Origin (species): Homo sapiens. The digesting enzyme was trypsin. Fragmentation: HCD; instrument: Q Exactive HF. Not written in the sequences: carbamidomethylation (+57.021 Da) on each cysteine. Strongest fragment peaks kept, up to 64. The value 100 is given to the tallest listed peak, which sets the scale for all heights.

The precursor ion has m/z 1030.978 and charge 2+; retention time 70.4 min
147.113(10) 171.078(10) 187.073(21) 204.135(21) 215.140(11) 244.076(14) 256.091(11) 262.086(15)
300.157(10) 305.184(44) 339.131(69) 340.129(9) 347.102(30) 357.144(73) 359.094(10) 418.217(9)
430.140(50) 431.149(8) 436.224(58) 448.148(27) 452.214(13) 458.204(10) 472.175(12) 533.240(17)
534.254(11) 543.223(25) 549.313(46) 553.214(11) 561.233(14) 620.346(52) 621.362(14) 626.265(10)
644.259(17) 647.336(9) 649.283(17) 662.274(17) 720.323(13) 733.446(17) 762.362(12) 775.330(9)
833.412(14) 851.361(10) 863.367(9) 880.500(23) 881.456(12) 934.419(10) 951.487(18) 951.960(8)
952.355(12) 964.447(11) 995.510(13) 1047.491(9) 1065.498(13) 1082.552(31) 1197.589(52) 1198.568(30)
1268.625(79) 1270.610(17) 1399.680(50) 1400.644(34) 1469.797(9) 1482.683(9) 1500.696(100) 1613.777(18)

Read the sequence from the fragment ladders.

Precursor (2+) at m/z 1030.978: neutral mass 2059.941 Da.

For the y series, read from the C-terminus and start from water plus a proton (19.018):
y1 147.113: +128.095 = K
y2 204.135: +57.022 = G
y3 305.184: +101.049 = T
y4 436.224: +131.040 = M
y5 549.313: +113.089 = L/I
y6 620.346: +71.033 = A
y8 880.500: +260.154 = a gap that could be F + L/I
y9 995.510: +115.010 = D
y10 1082.552: +87.042 = S
y11 1197.589: +115.037 = D
y12 1268.625: +71.036 = A
y13 1399.680: +131.055 = M
How far from the last y ion to MH+? 661.27 = a gap, left open

Series: b; read from: N-terminus; start: a proton (1.007):
b(n) 187.073: +186.066 = a gap that could be W, or A + D, or E + G
b(n) 347.102: +160.029 = C(+57.02)
b(n) 448.148: +101.046 = T
b(n) 561.233: +113.085 = L/I
b(n) 662.274: +101.041 = T

Partial sequence: {186.066}CTLTMADSD{260.154}ALMTGK. Read L as L or I.

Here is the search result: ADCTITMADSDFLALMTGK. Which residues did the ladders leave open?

AD accounts for the 186.066 gap (calc. 186.064).
FL accounts for the 260.154 gap (calc. 260.152).
The peptide's calculated mass is 2059.926 Da.

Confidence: secure
Identified fragments:
* 147.11 = y1
* 204.14 = y2
* 305.18 = y3
* 436.22 = y4
* 549.31 = y5
* 620.35 = y6
* 880.50 = y8
* 995.51 = y9
* 1082.55 = y10
* 1197.59 = y11
* 1268.63 = y12
* 1399.68 = y13
* 1500.70 = y14
* 1613.78 = y15
* 187.07 = b2
* 347.10 = b3
* 448.15 = b4
* 561.23 = b5
* 662.27 = b6
* 418.22 = y4-H2O
* 1482.68 = y14-H2O
* 430.14 = b4-H2O
* 543.22 = b5-H2O
* 644.26 = b6-H2O
* 533.24 = a5
* 215.14 = internal TI
* 244.08 = internal CT-H2O
* 262.09 = internal CT